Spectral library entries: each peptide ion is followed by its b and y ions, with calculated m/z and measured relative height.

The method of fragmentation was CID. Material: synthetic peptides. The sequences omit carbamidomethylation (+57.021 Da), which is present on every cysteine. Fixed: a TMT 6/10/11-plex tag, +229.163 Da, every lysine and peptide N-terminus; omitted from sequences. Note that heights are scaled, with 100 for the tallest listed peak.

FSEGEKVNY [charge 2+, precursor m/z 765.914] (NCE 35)
377.239 11 b1
464.271 8 b2
568.821 40 b6^2
593.313 21 b3
618.355 53 b7^2
650.335 4 b4
675.377 100 b8^2
752.450 17 y4
779.377 14 b5
881.493 3 y5
938.514 25 y6
1067.557 6 y7
1136.635 2 b6
1154.589 20 y8

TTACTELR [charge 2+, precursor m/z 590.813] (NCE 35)
175.119 14 y1
288.203 48 y2
331.218 13 b1
375.184 6 y6^2
417.246 5 y3
425.708 1 y7^2
432.266 12 b2
503.303 17 b3
518.293 9 y4
663.333 21 b4
678.324 9 y5
749.361 16 y6
764.381 16 b5
850.409 34 y7
893.424 100 b6
1006.508 38 b7

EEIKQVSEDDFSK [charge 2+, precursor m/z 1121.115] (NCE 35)
359.213 3 b1
376.276 15 y1
463.308 12 y2
488.255 14 b2
601.339 8 b3
610.376 100 y3
636.882 1 b7^2
725.403 70 y4
758.917 15 b9^2
816.430 26 b10^2
820.948 15 y10^2
840.430 20 y5
889.964 5 b11^2
933.480 15 b12^2
958.597 30 b4
969.473 7 y6
1056.505 40 y7
1086.656 29 b5
1155.573 16 y8
1185.724 30 b6
1272.756 7 b7
1283.632 9 y9
1401.799 14 b8
1516.826 52 b9
1631.853 53 b10
1640.890 10 y10
1753.974 2 y11
1778.921 3 b11
1865.953 4 b12
1883.016 1 y12